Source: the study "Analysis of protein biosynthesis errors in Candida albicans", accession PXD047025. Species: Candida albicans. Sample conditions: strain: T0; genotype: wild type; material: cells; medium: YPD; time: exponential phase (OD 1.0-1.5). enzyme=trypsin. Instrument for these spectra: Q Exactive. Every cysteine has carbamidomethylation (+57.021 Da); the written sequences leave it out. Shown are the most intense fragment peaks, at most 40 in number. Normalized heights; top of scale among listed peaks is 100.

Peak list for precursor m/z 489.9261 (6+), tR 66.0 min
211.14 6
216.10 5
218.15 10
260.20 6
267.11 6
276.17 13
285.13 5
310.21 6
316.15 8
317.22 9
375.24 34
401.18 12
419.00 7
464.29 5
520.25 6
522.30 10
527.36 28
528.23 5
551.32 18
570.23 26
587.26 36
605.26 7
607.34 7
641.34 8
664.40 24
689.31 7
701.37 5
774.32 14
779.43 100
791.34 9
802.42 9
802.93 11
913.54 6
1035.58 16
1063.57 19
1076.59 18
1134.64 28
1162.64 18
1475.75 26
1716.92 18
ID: WREDFGVNTILKDFHYEEKPIVAK
Match confidence: very likely, 90%
Runners-up: none
PTMs: none
Chemical formula: C137H204N34O38
Calculated mass: 2933.5076 Da
Share of listed intensity explained: 41%
Bond coverage: 11 of 23
Precursor neutral mass: 2933.513 Da
Fragment ions: [(218.15, "y2"), (310.21, "internal PIV"), (317.22, "y3"), (401.18, "internal RED"), (527.36, "y5"), (570.23, "b4-NH3"), (587.26, "b4"), (607.34, "y10 2+"), (774.32, "b6-NH3"), (791.34, "b6"), (802.42, "y13 2+"), (913.54, "y8"), (1063.57, "y18-H2O 2+"), (1076.59, "y9"), (1475.75, "y12"), (1716.92, "y14")]